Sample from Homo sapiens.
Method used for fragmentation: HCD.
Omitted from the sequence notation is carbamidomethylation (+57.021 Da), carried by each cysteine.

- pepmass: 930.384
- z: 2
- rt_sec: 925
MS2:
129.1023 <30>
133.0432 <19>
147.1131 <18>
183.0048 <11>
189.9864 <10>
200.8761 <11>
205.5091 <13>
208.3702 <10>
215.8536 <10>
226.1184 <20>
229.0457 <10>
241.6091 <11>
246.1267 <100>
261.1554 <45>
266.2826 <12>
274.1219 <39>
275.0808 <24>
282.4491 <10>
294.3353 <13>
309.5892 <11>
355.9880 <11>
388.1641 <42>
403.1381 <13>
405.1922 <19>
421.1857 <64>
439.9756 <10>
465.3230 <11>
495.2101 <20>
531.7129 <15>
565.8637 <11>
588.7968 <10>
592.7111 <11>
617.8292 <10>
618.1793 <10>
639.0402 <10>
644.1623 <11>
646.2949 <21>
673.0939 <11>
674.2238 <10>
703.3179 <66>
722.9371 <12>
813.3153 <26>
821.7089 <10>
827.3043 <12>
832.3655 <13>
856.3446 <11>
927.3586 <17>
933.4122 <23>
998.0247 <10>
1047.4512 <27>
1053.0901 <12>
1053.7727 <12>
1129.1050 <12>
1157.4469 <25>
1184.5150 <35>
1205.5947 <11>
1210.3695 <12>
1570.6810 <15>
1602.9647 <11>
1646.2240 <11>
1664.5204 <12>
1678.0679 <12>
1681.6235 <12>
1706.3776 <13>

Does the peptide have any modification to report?
No, none to report.

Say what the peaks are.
{"147.1131": "y1 +K", "261.1554": "y2 +N", "421.1857": "y3 +C", "646.2949": "y5 +PQ", "703.3179": "y6 +G", "832.3655": "y7 +E", "933.4122": "y8 +T", "1047.4512": "y9 +N", "1184.5150": "y10 +H", "274.1219": "b2 +CL", "388.1641": "b3 +N", "813.3153": "b6 +CQH", "927.3586": "b7 +N", "1157.4469": "b9 +TE", "129.1023": "y1-H2O", "133.0432": "a1", "246.1267": "a2", "226.1184": "internal-PQ", "275.0808": "internal-NC", "403.1381": "internal-NCQ"}

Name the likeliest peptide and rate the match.
CLNCQHNTEGPQCNK, 99%

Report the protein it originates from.
Basement membrane-specific heparan sulfate proteoglycan core protein (HSPG2, P98160), residues 780 to 794.

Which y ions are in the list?
y1, y2, y3, y5, y6, y7, y8, y9 and y10.

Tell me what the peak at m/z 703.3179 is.
The ion y6 accounts for m/z 703.3179: the last 6 residues (GPQCNK), charge 1+.

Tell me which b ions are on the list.
b2, b3, b6, b7 and b9.